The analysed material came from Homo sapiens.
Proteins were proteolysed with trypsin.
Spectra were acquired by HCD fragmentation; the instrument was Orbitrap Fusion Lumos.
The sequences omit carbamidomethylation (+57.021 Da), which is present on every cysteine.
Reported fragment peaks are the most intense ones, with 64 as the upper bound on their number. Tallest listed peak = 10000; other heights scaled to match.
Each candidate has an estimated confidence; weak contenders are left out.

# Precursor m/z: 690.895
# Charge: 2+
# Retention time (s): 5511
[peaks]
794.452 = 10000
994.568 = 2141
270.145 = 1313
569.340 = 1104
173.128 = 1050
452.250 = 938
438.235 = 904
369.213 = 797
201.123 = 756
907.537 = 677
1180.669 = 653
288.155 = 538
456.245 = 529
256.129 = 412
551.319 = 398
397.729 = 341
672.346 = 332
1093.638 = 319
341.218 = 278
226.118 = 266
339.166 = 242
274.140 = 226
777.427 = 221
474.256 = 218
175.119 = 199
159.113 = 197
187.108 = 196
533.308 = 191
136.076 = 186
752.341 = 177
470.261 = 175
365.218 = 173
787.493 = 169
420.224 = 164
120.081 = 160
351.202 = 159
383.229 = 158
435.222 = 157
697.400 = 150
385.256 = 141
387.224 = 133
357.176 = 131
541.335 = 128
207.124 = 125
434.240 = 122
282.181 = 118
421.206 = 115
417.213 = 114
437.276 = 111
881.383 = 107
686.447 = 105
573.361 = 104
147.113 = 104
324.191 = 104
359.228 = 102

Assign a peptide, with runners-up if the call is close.
SLSVSIPQPSPLR
Posterior probability: 99%

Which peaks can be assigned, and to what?
175.119 y1; 385.256 y3; 569.340 y5; 697.400 y6; 794.452 y7; 397.729 y7^2+; 907.537 y8; 994.568 y9; 1093.638 y10; 1180.669 y11; 201.123 b2; 288.155 b3; 387.224 b4; 474.256 b5; 777.427 y7-17; 270.145 b3-18; 369.213 b4-18; 456.245 b5-18; 173.128 a2; 359.228 a4; 159.113 int. SV-28; 187.108 int. SV; 226.118 int. PQ; 256.129 int. SVS-18; 274.140 int. SVS

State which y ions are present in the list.
y1, y3, y5, y6, y7, y8, y9, y10 and y11.

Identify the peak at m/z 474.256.
m/z 474.256 corresponds to b5, i.e. the first 5 residues (SLSVS), charge 1+.

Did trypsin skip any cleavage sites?
The peptide contains none.

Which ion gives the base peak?
m/z 794.452 = y7; the last 7 residues (PQPSPLR), charge 1+.